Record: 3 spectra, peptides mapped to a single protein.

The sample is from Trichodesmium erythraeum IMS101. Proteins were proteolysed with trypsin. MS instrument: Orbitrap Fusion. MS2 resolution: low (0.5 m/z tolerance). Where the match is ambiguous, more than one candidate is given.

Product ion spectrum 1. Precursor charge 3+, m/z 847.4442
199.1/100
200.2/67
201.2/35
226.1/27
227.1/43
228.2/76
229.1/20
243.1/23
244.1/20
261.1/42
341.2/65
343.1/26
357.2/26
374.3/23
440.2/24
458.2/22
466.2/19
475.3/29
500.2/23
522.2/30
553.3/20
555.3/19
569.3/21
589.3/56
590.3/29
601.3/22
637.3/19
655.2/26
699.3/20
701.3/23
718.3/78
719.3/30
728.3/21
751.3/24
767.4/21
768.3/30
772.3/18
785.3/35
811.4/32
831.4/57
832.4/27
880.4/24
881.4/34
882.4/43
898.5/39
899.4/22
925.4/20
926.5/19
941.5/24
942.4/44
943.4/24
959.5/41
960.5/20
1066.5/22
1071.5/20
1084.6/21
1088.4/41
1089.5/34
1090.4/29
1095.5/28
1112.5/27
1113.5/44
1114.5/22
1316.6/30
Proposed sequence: IINGNTDGLVDINLEQLENTINK (very strong)
Fragment matches:
  199.1 a2+
  718.3 y6+
  341.2 b3+
  831.4 y7+
  589.3 y5+
  227.1 b2+
  261.1 y2+
  1088.4 y9+
  959.5 y8+
  898.5 b9+
  785.3 b8+
  881.4 b9-NH3+
  1089.5 y9+ iso1
  719.3 y6+ iso1
  768.3 b8-NH3+
  475.3 y4+
  590.3 y5+ iso1
  1095.5 b11-NH3+
  832.4 y7+ iso1
  1112.5 b11+
  357.2 y3-NH3+
  880.4 b9-H2O+
  941.5 y8-H2O+
  243.1 y2-H2O+
  374.3 y3+
  701.3 y6-NH3+
  601.3 y10++
  899.4 b9+ iso1
  458.2 y4-NH3+
  767.4 b8-H2O+
  728.3 b7+
  1071.5 y9-NH3+
  960.5 y8+ iso1
  772.3 y13++

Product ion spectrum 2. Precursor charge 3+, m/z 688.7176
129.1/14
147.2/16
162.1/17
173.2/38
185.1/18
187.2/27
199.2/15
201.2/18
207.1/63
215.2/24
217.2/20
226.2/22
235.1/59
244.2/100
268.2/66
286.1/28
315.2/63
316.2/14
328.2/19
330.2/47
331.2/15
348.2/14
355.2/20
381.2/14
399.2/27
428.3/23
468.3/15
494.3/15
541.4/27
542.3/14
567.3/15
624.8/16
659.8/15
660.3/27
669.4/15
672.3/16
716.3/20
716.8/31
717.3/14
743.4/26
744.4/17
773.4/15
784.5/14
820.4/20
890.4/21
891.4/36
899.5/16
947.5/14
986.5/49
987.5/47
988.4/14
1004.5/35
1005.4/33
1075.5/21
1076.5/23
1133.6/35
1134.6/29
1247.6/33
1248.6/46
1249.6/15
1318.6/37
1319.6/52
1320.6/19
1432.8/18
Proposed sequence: FSIATLLANFSDDKLIAPK (very strong)
Fragment matches:
  244.2 y2+
  315.2 y3+
  207.1 a2+
  235.1 b2+
  986.5 y9+
  1318.6 y12+
  1133.6 y10+
  1247.6 y11+
  716.8 y13++
  1134.6 y10+ iso1
  660.3 y12++
  541.4 y5+
  428.3 y4+
  226.2 y2-H2O+
  217.2 b2-H2O+
  624.8 y11++
  147.2 y1+
  899.5 y8+
  773.4 y14++
  669.4 y6+
  567.3 y10++
  348.2 b3+
  129.1 y1-H2O+
  784.5 y7+

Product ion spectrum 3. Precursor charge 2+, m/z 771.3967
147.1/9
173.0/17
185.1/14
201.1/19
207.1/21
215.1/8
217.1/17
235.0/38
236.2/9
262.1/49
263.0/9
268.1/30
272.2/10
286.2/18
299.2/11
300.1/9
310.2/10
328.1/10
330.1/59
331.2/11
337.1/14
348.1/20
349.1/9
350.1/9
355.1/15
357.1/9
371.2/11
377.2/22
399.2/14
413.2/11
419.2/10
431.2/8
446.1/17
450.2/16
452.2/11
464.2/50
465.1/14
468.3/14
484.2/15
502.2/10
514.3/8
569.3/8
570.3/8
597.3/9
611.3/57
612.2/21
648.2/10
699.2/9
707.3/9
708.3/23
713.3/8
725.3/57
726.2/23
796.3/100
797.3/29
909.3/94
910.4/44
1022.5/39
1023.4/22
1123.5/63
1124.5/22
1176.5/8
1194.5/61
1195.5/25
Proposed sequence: FSIATLLANFSDDK (very strong)
Fragment matches:
  796.3 y7+
  909.3 y8+
  1123.5 y10+
  1194.5 y11+
  330.1 b3-H2O+
  725.3 y6+
  611.3 y5+
  464.2 y4+
  262.1 y2+
  910.4 y8+ iso1
  1022.5 y9+
  235.0 b2+
  797.3 y7+ iso1
  1195.5 y11+ iso1
  726.2 y6+ iso1
  708.3 y6-NH3+
  1124.5 y10+ iso1
  1023.4 y9+ iso1
  377.2 y3+
  207.1 a2+
  612.2 y5+ iso1
  348.1 b3+
  446.1 y4-H2O+ or y8-H2O++
  217.1 b2-H2O+
  465.1 y4+ iso1
  419.2 b4+
  502.2 b5-H2O+
  707.3 y6-H2O+
  147.1 y1+

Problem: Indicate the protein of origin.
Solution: RNAse R (Tery_1511, Q115M8).

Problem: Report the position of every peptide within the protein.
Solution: FSIATLLANFSDDK (3-16), FSIATLLANFSDDKLIAPK (3-21), IINGNTDGLVDINLEQLENTINK (379-401).

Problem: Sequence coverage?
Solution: Of 766 residues, they cover 42 (5%).